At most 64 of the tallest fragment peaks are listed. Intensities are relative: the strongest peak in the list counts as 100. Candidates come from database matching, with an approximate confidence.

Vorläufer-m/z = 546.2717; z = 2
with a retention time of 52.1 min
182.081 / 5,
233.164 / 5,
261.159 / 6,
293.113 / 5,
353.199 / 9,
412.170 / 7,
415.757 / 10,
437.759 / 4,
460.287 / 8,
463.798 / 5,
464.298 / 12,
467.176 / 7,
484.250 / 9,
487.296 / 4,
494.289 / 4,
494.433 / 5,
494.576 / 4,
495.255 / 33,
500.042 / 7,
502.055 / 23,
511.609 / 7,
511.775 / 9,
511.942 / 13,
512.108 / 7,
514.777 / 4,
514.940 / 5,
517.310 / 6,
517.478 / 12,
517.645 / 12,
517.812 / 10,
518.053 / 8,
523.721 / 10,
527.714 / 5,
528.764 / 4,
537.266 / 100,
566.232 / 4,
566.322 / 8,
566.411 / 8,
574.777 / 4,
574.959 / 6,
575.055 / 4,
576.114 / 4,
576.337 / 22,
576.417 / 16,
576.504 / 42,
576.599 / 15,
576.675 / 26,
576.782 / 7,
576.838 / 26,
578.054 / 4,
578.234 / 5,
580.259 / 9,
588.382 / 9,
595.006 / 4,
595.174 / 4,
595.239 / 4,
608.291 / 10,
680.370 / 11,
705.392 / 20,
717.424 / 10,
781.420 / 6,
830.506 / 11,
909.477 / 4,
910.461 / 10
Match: LQQNPVTEY (confidence 98%)
PTMs: none
Formula: C48H74N12O17
Monoisotopic mass: 1090.5295 Da
Precursor error: -0.6 ppm
Bonds covered: 4 of 8
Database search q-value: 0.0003
Protein match: Cullin-1 (CUL1, Q13616)
Species: Homo sapiens
Neutral mass: 1090.529 Da
Residues whose order the peaks leave open: L1-N4, P5-V6
Annotated peaks:
- 182.081: y1+
- 293.113: y2-H2O+
- 412.170: y3+
- 484.250: b4+
- 537.266: prec-H2O++
- 608.291: y5+
- 680.370: b6+
- 781.420: b7+
- 910.461: b8+

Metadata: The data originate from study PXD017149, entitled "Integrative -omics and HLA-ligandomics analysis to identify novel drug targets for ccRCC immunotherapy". Species: Homo sapiens. Conditions of this sample: material: tumor tissue; clinical group: clear cell renal cell carcinoma; extract: HLA class I peptides (W6/32 immunoprecipitation). Protease digestion: not performed. The fragmentation method was CID, and the measurements were made on LTQ Orbitrap.